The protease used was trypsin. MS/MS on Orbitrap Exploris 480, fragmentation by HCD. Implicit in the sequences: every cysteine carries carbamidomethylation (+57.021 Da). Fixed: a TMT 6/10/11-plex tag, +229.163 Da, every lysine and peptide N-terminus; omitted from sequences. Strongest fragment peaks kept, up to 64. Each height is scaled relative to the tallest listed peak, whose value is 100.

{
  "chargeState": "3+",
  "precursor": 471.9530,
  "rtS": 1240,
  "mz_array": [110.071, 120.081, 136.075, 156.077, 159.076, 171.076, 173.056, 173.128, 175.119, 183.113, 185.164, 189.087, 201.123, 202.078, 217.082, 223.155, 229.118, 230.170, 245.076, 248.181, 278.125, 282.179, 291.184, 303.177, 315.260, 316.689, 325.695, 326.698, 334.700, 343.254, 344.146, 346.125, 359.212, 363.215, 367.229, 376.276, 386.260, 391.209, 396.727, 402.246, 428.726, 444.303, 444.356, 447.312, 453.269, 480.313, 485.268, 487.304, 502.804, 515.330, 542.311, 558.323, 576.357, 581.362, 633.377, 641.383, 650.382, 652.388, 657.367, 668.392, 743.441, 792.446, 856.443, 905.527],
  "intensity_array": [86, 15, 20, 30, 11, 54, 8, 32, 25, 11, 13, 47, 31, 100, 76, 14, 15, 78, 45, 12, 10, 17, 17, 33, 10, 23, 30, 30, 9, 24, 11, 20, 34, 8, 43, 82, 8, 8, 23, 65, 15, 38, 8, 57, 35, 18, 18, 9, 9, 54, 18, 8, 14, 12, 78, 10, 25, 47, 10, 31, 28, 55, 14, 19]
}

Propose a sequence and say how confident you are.
HLTSIGEAK
Confidence: near certain

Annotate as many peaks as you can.
imm(H) = 110.071 | tag ion = 230.170 | b3-H2O²⁺ = 282.179 | b3²⁺ = 291.184 | b4-H2O²⁺ = 325.695 | b4²⁺ = 334.700 | b1 = 367.229 | y1 = 376.276 | y2 = 447.312 | b2 = 480.313 | y3 = 576.357 | b3 = 581.362 | y4 = 633.377 | b4-H2O = 650.382 | b4 = 668.392

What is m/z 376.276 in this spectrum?
The annotation at m/z 376.276 is y1, which stands for the last residue (K), charge 1+.